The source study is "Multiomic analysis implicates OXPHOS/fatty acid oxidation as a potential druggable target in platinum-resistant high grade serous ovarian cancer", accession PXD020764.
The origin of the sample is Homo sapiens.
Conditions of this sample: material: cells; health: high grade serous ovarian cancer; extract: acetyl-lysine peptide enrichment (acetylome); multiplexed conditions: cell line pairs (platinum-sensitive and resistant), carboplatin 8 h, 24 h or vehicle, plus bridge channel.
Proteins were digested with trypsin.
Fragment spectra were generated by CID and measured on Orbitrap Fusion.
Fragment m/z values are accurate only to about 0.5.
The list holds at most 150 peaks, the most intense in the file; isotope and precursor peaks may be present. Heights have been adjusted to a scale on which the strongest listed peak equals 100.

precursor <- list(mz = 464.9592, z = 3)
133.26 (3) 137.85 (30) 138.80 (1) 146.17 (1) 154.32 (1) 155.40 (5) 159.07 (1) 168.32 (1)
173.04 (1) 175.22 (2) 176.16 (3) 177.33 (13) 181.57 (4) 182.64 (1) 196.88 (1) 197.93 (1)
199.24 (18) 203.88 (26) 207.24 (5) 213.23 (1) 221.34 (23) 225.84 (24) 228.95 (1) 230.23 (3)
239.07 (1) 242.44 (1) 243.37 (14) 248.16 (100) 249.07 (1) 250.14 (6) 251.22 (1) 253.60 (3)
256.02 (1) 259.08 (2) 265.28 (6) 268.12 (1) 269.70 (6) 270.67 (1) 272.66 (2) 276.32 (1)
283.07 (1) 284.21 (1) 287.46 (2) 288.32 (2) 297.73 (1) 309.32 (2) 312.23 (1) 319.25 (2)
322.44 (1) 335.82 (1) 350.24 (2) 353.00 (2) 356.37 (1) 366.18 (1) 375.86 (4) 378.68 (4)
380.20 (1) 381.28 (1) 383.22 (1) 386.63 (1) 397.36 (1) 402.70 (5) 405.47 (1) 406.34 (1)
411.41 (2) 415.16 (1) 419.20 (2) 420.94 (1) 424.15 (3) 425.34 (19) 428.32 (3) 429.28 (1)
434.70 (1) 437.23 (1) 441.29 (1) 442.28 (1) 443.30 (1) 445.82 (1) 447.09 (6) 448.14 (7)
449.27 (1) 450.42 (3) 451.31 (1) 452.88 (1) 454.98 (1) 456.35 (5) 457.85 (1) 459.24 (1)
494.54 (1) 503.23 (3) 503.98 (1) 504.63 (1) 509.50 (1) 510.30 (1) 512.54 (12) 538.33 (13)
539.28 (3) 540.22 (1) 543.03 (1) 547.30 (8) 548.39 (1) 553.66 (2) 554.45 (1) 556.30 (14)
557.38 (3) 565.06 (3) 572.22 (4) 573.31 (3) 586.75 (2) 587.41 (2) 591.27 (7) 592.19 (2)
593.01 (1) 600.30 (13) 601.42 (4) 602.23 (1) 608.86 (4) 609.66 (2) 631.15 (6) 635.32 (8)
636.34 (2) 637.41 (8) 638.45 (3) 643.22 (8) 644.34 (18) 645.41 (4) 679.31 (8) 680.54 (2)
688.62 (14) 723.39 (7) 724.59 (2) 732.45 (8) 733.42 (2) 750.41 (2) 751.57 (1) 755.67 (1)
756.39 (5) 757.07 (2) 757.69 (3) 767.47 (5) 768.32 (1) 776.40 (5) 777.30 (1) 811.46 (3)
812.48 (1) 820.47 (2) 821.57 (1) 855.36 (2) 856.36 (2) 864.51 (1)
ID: [TMT6plex]-GWVALVLHLR - 0.90
Molecular formula: C64[13C]4H110N17[15N]O13 | Theoretical neutral mass: 1391.8604 Da | Mass error: -3.3 ppm | Intensity explained: 8% | Bonds covered: 5 of 9 | Source protein: DNA-binding protein REPIN1 (REPIN1, Q9BWE0) | Protein's organism: Homo sapiens | Measured neutral mass: 1391.856 Da | Order taken from the database: G1-V3, A4-L5, H8-L9
Peak identities:
y3 425.34
y4 538.33
y5 637.41
b5 756.39
b3 572.22
y4 isotope 539.28
y5 isotope 638.45
y1 175.22